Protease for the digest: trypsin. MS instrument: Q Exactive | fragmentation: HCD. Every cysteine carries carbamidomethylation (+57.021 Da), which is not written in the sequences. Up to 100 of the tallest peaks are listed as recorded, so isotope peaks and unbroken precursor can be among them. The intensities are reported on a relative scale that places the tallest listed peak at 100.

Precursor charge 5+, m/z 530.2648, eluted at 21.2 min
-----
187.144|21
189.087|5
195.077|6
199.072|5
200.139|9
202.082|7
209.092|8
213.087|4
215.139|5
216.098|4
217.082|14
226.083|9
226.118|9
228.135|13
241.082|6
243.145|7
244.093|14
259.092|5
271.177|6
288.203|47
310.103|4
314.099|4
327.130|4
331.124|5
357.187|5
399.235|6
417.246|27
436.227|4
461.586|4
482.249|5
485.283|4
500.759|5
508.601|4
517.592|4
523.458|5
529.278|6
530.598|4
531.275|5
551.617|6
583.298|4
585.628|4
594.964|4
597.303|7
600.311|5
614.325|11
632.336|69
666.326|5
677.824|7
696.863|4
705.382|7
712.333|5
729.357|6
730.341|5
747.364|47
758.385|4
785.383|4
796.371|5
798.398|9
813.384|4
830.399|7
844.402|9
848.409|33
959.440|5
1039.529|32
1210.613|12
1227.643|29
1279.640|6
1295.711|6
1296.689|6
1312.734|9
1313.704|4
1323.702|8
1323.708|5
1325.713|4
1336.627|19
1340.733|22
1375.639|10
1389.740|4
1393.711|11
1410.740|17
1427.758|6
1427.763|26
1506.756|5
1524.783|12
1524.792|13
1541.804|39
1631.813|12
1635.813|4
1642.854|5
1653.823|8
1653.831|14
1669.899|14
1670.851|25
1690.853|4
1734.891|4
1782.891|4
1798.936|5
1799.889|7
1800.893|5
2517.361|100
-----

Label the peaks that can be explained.
288.203 -> y(2) +IR, 417.246 -> y(3) +E, 632.336 -> y(5) +QS, 747.364 -> y(6) +D, 848.409 -> y(7) +T, 243.145 -> b(2) +NK, 357.187 -> b(3) +N, 485.283 -> b(4) +K, 600.311 -> b(5) +D, 758.385 -> b(7) +AS, 500.759 -> b(9)(2+) +KN, 1227.643 -> b(11) +LN, 614.325 -> b(11)(2+), 1340.733 -> b(12) +L, 1427.758 -> b(13) +S, 1541.804 -> b(14) +N, 1670.851 -> b(15) +E, 1799.889 -> b(16) +E, 271.177 -> y(2)-NH3, 399.235 -> y(3)-H2O, 729.357 -> y(6)-H2O, 730.341 -> y(6)-NH3, 830.399 -> y(7)-H2O, 959.440 -> y(8)-H2O, 226.118 -> b(2)-NH3, 1210.613 -> b(11)-NH3, 1323.702 -> b(12)-NH3, 1410.740 -> b(13)-NH3, 705.382 -> b(13)-H2O(2+), 1524.783 -> b(14)-NH3, 1653.823 -> b(15)-NH3, 1312.734 -> a(12), 1642.854 -> a(15), 189.087 -> int TD-CO, 199.072 -> int TD-H2O, 200.139 -> int NL-CO, 202.082 -> int SN, 216.098 -> int QS, 217.082 -> int TD, 226.083 -> int NE-H2O, 228.135 -> int NL, 241.082 -> int EE-H2O, 244.093 -> int NE, 259.092 -> int EE, 331.124 -> int SNE, 1800.893 -> b(16) 13C

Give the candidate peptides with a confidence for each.
NKNKDASKNLNLSNEETDQSEIR, probability 0.99